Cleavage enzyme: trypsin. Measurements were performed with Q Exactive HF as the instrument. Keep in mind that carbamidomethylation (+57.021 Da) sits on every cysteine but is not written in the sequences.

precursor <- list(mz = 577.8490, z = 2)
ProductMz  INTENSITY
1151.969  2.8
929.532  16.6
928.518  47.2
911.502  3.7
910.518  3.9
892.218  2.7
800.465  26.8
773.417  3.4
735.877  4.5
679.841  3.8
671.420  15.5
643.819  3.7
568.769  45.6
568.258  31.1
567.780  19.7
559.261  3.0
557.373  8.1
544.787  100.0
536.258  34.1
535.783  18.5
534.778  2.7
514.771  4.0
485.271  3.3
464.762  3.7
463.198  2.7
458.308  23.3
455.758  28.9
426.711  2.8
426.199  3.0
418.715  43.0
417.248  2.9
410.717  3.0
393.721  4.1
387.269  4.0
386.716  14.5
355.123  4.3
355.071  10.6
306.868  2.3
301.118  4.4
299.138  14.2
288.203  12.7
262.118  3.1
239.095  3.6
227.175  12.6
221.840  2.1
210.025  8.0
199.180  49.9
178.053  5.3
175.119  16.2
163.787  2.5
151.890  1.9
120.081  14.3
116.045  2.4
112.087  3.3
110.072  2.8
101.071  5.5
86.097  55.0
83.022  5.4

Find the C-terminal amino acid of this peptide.
Arginine, i.e. R.

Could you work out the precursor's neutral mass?
The calculation (m/z − 1.00728) × 2 returns 1153.683 Da.

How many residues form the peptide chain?
It has 10 residues.

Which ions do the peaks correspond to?
ion	m/z
immonium L/I	86.097
immonium Q	101.071
immonium R-NH3	112.087
y1	175.119
a2	199.180
b2	227.175
y2	288.203
y3	387.269
y8-H2O²⁺	455.758
y4	458.308
y8²⁺	464.762
y5	557.373
y6	671.420
y7	800.465
y8-H2O	910.518
y8-NH3	911.502
y8	928.518

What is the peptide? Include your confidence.
LIQENVAVLR
Assignment confidence: 98%

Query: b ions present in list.
b2.